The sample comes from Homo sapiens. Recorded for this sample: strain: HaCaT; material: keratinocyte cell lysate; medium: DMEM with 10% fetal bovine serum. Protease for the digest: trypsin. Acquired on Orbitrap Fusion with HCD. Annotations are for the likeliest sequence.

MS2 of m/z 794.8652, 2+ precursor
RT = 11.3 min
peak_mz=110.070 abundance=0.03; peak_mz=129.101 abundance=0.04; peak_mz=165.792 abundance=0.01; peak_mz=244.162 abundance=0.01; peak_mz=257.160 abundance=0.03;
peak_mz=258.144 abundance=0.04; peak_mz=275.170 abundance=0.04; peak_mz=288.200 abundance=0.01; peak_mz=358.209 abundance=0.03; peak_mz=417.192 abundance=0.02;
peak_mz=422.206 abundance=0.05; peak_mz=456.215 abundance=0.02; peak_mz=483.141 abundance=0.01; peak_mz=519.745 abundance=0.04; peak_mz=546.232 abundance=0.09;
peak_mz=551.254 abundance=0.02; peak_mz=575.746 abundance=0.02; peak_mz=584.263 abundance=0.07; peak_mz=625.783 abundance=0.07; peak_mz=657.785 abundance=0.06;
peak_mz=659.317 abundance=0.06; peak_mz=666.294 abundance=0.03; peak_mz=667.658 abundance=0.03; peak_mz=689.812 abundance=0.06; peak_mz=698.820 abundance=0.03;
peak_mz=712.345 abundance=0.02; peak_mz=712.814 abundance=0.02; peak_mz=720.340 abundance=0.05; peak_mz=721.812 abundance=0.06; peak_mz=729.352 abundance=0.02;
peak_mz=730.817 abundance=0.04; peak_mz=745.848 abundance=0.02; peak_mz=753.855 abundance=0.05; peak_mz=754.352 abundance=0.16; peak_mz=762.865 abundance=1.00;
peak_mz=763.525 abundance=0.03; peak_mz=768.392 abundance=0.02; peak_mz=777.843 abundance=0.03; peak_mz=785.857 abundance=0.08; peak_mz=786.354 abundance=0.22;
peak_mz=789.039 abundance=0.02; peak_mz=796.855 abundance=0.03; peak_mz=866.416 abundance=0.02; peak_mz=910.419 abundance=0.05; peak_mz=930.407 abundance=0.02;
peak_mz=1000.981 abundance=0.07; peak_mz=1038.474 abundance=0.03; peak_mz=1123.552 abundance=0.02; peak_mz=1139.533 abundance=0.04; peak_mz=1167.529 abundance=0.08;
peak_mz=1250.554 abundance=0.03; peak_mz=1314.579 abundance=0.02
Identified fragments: y2 = 275.170; y3 = 422.206; y4 = 551.254; y7 = 930.407; b3 = 417.192; b4 = 546.232; b5 = 659.317; b7 = 910.419; b8 = 1038.474; b8++ = 519.745; b9 = 1167.529; b9++ = 584.263; b10++ = 657.785; b11++ = 721.812; y1-H2O = 129.101; y2-H2O = 257.160; y2-NH3 = 258.144; y3-CH4SO = 358.209; y6-CH4SO = 729.352; y7-CH4SO = 866.416; b9-NH3++ = 575.746; b10-CH4SO = 1250.554; b11-H2O++ = 712.814; a9 = 1139.533; precursor-CH4SO++ = 762.865; precursor-H2O++ = 785.857; precursor-NH3++ = 786.354; imm(H) = 110.070
Likeliest peptide: RMEELHNQEM(ox)QK - secure
Elemental formula: C63H105N21O23S2
Precursor mass error: +1.6 ppm
Matched intensity: 73%
Cleavages seen: 8 of 11
From protein: Splicing factor, proline- and glutamine-rich (SFPQ, P23246)
Residues: 548-559